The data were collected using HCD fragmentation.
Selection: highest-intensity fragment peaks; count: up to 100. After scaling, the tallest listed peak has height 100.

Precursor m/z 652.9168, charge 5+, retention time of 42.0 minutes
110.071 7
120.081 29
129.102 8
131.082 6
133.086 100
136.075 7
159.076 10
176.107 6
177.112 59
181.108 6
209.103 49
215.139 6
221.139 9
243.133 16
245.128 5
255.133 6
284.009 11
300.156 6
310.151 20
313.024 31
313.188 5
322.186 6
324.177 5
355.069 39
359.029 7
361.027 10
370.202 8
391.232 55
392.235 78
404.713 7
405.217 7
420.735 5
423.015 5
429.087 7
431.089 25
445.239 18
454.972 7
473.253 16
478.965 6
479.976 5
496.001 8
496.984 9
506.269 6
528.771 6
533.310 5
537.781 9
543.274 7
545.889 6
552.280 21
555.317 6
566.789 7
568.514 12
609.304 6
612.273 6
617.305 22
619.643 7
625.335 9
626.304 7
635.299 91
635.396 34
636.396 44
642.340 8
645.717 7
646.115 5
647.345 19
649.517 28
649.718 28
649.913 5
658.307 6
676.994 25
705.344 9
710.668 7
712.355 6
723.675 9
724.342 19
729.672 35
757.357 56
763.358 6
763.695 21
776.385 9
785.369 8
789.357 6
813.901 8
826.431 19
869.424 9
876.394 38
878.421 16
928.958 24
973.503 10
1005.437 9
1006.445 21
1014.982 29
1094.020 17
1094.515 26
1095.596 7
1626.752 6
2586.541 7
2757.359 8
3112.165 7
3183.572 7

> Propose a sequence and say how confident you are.
PSKLESPSFTGTGDTEIAHATEDLENNGSKK 99%

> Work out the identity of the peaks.
110.071 = imm. H, 120.081 = imm. F, 129.102 = y1-H2O+, 310.151 = internal HAT, 313.188 = b3+, 322.186 = internal IAH, 324.177 = y6++, 370.202 = b7++, 404.713 = b8-H2O++, 445.239 = y8++, 528.771 = b10-H2O++, 533.310 = y5+, 537.781 = b10++, 555.317 = b5+, 619.643 = y17+++, 642.340 = b6+, 647.345 = y6+, 649.517 = parent-NH3^5, 649.718 = parent-NH3^5 isotope, 649.913 = parent-NH3^5 2nd isotope, 676.994 = y19+++, 710.668 = y20+++, 729.672 = y21+++, 757.357 = y14++, 763.358 = y22+++, 776.385 = y7+, 813.901 = y15++, 826.431 = b8+, 869.424 = y16-H2O++, 878.421 = y16++, 928.958 = y17++, 973.503 = b9+, 1006.445 = y19-NH3++, 1014.982 = y19++, 1094.020 = y21++, 1094.515 = y21++ isotope

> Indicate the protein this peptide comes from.
RNA cytosine C(5)-methyltransferase NSUN2 (NSUN2, Q08J23), residues 468 to 498.

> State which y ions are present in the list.
y5, y6, y7, y8, y14, y15, y16, y17, y19, y20, y21 and y22.